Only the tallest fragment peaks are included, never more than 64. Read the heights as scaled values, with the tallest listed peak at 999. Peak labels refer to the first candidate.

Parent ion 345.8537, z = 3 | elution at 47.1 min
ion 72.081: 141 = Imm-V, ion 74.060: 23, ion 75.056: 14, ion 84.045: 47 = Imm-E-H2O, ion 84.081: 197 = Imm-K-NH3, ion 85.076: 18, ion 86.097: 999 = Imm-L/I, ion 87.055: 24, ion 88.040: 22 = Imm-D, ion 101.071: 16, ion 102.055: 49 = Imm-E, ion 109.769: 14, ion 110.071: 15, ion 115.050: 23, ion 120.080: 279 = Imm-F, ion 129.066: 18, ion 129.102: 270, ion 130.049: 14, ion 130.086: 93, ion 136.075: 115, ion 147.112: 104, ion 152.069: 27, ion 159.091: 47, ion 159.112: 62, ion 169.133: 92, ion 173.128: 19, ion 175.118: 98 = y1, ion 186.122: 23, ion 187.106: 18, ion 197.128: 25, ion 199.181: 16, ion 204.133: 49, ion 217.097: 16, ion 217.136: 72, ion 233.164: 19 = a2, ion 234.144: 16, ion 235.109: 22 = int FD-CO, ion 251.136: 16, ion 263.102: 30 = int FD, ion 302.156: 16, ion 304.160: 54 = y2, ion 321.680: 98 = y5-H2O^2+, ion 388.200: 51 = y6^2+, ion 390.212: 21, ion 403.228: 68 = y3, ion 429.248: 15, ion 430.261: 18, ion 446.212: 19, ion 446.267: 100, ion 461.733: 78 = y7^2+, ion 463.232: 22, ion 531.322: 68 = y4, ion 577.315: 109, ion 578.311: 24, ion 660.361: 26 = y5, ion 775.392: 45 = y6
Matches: {"IFDEKVER": "secure, 99%"}
Modified residues: none; Monoisotopic mass: 1034.5397 Da; Precursor error: -0.4 ppm; Explained intensity: 60%; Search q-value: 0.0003; Source protein: Trehalose synthase complex regulatory subunit TPS3 (TPS3, P38426); Protein positions: 874-881; Protein's organism: Saccharomyces cerevisiae; Precursor neutral mass: 1034.539 Da

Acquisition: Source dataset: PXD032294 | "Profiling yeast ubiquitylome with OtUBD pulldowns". The sample analysed here came from Saccharomyces cerevisiae. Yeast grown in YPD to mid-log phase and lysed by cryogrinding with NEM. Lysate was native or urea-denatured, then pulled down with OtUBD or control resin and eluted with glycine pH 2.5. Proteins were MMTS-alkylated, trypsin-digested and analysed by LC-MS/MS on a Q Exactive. Conditions of this sample: material: whole cell lysate, affinity pulldown eluate; medium: YPD; time: mid-exponential phase. The proteins underwent trypsin digestion. Measured on Q Exactive.